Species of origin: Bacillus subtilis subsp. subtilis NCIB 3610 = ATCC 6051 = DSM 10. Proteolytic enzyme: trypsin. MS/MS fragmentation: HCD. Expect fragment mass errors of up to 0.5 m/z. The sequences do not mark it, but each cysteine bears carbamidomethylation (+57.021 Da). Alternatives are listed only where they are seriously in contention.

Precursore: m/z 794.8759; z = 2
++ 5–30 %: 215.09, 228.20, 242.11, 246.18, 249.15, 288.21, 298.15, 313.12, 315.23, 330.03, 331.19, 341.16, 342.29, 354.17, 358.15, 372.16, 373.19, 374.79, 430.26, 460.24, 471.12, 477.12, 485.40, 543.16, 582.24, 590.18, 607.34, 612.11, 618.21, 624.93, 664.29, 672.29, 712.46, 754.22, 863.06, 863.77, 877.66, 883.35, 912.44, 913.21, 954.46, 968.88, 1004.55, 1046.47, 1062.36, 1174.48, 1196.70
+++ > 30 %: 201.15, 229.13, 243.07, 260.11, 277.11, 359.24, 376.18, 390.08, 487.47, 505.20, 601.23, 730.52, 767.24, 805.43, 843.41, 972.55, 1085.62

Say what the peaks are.
288.21 → y2
460.24 → y4
607.34 → y5
754.22 → y6
883.35 → y7
1046.47 → y8
1174.48 → y9
730.52 → y11 2+
229.13 → b2
543.16 → b4
201.15 → a2

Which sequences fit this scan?
EVWQYEFFGDLR, secure

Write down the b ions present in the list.
b2 and b4.

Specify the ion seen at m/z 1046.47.
The identity of the m/z 1046.47 peak is y8: the last 8 residues (YEFFGDLR), charge 1+.